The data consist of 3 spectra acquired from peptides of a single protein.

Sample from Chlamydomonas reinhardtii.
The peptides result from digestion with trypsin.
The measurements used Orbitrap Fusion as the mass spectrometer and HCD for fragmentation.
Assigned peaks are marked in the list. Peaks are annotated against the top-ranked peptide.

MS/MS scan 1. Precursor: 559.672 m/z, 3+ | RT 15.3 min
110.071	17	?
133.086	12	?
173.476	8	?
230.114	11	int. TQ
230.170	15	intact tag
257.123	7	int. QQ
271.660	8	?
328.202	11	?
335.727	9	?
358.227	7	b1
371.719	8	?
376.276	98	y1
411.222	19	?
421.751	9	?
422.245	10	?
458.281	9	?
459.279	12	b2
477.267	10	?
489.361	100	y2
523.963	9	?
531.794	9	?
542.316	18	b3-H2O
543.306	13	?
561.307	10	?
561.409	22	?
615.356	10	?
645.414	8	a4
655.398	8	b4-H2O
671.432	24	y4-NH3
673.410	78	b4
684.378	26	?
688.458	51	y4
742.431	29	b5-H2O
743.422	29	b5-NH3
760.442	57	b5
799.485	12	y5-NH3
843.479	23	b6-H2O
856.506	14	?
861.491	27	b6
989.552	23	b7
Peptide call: (tmt)-QTTLSTQQAIK(tmt)
Confidence in the match: 99%

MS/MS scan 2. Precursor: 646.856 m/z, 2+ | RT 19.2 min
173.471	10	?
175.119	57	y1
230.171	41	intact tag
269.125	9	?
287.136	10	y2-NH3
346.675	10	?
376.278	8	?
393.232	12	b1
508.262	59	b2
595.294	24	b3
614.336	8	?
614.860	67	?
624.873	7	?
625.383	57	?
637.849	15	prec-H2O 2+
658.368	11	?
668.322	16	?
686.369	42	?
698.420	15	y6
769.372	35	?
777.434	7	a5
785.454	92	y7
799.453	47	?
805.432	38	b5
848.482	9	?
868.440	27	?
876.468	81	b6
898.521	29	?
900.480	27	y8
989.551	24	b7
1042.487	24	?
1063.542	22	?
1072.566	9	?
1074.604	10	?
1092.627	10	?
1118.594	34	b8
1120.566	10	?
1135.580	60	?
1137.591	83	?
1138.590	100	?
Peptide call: (tmt)-YDSPLAIER
Confidence in the match: 99%

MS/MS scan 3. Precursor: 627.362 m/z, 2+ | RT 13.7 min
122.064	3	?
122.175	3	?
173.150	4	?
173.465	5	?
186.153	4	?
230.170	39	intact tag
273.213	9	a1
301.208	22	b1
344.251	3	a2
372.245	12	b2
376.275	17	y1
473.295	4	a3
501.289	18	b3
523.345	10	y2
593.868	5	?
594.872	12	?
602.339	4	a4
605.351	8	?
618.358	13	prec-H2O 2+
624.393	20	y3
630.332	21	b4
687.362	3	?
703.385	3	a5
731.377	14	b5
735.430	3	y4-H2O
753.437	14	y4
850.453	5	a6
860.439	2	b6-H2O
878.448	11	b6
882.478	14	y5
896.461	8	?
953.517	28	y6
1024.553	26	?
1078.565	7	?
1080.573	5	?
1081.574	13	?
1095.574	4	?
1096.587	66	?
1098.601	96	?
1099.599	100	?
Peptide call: (tmt)-AAEETFK(tmt)
Confidence in the match: 99%

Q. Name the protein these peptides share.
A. PGG domain-containing protein (CHLRE_12g543500v5, A8IY23).

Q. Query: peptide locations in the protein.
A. QTTLSTQQAIK (54-64), YDSPLAIER (232-240), AAEETFK (256-262).

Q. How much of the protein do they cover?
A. Residue count: 27 covered of 264 total (10%).